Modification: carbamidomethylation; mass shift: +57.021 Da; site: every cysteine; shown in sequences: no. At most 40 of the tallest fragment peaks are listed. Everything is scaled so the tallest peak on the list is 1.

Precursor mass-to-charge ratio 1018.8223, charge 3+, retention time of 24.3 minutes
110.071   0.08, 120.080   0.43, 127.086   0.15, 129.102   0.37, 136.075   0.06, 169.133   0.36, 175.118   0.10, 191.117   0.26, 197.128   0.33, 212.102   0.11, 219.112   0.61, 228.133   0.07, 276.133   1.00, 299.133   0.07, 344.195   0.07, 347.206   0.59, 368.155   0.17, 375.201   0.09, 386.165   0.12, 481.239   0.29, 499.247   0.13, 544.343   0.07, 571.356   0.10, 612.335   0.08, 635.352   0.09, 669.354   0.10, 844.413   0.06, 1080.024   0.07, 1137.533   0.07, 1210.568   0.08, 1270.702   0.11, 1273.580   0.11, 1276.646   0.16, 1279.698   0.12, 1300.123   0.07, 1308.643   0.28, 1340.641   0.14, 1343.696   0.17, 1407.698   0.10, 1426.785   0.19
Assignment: FAGVPVFNGLTDEYHPTQM[Oxidation]IADVLTM[Oxidation]R
Est. probability: 90%
PTMs: oxidation on M19 and oxidation on M26
Calculated monoisotopic mass: 3053.4627 Da
Share of listed intensity explained: 67%
Observed mass: 3053.445 Da
Order not shown by the fragments: F1-A2, P5-H15, P16-D22, V23-L24, T25-M26
Ion assignments:
175.118,y1 +R
212.102,y3^2 +TM[Oxidation]
635.352,y5 +VL
1407.698,y12
1340.641,y23^2
219.112,b2 +FA
276.133,b3 +G
375.201,b4 +V
1210.568,b22^2
571.356,y5-CH4SO
1343.696,y12-CH4SO
1308.643,y23-CH4SO^2
191.117,a2
347.206,a4
169.133,int(VP-CO)
197.128,int(VP)
228.133,int(AGV)
344.195,int(PVF)
110.071,immonium H
120.080,immonium F
136.075,immonium Y

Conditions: Digested with trypsin. Note that the data were acquired on Q Exactive HF with HCD fragmentation.